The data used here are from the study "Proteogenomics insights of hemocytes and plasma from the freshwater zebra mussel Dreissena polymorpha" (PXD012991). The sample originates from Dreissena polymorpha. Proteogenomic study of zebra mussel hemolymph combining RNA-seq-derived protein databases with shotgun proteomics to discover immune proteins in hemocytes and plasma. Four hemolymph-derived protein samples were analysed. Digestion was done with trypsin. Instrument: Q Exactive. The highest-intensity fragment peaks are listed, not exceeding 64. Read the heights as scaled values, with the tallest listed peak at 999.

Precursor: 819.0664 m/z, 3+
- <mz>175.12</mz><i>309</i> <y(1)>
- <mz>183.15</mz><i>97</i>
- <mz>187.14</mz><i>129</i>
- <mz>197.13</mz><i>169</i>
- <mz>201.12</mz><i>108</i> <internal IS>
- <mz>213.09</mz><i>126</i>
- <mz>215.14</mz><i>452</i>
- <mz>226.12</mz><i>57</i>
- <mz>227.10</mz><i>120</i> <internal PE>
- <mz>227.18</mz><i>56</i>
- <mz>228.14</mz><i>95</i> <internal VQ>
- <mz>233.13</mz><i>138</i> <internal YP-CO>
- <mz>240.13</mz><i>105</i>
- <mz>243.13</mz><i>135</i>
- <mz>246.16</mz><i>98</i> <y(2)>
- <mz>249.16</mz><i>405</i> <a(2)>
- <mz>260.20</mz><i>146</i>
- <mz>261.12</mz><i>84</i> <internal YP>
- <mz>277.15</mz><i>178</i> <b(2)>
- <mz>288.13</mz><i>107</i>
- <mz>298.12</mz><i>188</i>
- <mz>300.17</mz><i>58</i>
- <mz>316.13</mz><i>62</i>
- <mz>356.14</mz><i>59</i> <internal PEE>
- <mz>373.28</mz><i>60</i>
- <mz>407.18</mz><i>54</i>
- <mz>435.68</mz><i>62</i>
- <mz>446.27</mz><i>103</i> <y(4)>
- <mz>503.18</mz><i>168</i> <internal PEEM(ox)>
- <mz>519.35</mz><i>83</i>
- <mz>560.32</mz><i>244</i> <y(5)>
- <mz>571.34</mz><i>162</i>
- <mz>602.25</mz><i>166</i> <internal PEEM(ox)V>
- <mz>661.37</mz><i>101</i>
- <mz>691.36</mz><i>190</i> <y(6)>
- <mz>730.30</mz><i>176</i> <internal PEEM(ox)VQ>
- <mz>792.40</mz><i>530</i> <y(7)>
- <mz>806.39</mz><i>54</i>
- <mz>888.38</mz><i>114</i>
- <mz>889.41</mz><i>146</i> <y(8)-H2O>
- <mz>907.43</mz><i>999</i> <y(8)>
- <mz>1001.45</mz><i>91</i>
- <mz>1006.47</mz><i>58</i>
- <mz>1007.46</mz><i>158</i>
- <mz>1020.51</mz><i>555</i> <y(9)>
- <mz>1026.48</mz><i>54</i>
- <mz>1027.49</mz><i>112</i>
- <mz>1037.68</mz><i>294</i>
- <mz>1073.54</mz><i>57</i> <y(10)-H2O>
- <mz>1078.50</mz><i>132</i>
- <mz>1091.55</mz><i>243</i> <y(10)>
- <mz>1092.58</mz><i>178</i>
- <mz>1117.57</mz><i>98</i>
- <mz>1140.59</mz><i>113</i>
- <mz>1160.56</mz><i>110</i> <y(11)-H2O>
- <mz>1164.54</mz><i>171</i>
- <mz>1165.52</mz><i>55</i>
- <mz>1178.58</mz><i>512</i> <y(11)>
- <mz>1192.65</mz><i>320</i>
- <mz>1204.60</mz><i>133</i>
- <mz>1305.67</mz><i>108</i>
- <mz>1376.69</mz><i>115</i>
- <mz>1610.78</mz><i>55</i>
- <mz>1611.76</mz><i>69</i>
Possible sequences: {"IYPEEM(ox)VQTGISAIDTMNSIAR": "very high, 99%"}
Calculated monoisotopic mass: 2454.1771 Da; Error: +0.1 ppm; Explained intensity: 54%; Protein match: Vacuolar proton pump subunit B (DPMN_165853, A0A9D4EXM6); Protein positions: 156-177; Neutral mass: 2454.177 Da; Residues whose order the peaks leave open: I1-Y2, P3-I11, S19-I20